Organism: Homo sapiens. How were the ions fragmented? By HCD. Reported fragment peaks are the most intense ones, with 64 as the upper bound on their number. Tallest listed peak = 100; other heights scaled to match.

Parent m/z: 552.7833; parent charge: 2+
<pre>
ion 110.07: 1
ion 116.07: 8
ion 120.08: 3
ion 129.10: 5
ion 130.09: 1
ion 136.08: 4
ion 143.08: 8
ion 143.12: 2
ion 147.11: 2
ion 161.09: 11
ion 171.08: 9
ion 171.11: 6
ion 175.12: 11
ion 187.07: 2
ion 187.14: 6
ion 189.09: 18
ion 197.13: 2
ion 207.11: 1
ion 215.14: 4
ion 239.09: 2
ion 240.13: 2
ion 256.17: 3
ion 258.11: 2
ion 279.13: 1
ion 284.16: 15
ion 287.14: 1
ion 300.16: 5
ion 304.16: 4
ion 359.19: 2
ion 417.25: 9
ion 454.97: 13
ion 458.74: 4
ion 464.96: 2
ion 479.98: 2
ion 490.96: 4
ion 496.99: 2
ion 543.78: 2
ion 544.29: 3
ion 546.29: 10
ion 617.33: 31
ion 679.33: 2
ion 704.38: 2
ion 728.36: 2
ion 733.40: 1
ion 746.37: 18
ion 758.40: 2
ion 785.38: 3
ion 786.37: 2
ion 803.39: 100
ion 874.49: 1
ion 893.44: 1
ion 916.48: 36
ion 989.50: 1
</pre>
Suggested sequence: STLGEAEIER, confident, 99%
Chemical formula: C45H77N13O19
Calculated mass: 1103.5459 Da
Mass error: +5.6 ppm
Share of listed intensity explained: 80%
Measured neutral mass: 1103.552 Da
Labelled peaks: 143.12 is int LG-CO, 161.09 is a2, 171.08 is b2-H2O, 171.11 is int LG, 175.12 is y1, 187.07 is int GE, 187.14 is int TL-CO, 189.09 is b2, 197.13 is int TL-H2O, 215.14 is int TL, 258.11 is int GEA, 284.16 is b3-H2O, 287.14 is y2-NH3, 300.16 is int LGE, 304.16 is y2, 359.19 is b4, 417.25 is y3, 458.74 is y8^2+, 543.78 is precursor-H2O^2+, 546.29 is y4, 617.33 is y5, 728.36 is y6-H2O, 746.37 is y6, 785.38 is y7-H2O, 786.37 is y7-NH3, 803.39 is y7, 916.48 is y8